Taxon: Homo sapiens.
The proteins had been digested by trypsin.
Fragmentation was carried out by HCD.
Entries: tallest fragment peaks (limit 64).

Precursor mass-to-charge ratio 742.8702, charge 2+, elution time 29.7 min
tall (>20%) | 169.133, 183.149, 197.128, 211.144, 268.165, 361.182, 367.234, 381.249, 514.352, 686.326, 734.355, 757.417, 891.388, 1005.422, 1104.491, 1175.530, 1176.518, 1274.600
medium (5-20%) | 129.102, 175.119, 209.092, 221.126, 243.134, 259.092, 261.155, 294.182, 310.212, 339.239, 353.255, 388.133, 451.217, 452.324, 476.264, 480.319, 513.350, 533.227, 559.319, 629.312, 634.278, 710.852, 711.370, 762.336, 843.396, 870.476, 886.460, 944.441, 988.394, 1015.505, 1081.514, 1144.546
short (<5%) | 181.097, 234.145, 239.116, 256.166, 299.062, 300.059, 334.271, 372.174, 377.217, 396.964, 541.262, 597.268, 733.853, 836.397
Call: LPVAVNEQTGN[Deamidated]GER
Probability correct: 0.99
PTMs: deamidation on N11 | Share of listed intensity explained: 66% | Neutral mass: 1483.726 Da | Order not fixed by the main ion series: N6-E7, G10-N11, G12-E13
Peak assignments: 169.133 [int PV-CO]; 175.119 [y1]; 183.149 [a2]; 197.128 [int PV]; 211.144 [b2]; 268.165 [int PVA]; 310.212 [b3]; 353.255 [a4]; 361.182 [y3]; 367.234 [int PVAV]; 381.249 [b4]; 452.324 [a5]; 480.319 [b5]; 533.227 [y5]; 634.278 [y6]; 686.326 [y13²⁺]; 734.355 [parent-NH3²⁺]; 762.336 [y7]; 988.394 [y9-NH3]; 1005.422 [y9]; 1104.491 [y10]; 1175.530 [y11]; 1274.600 [y12]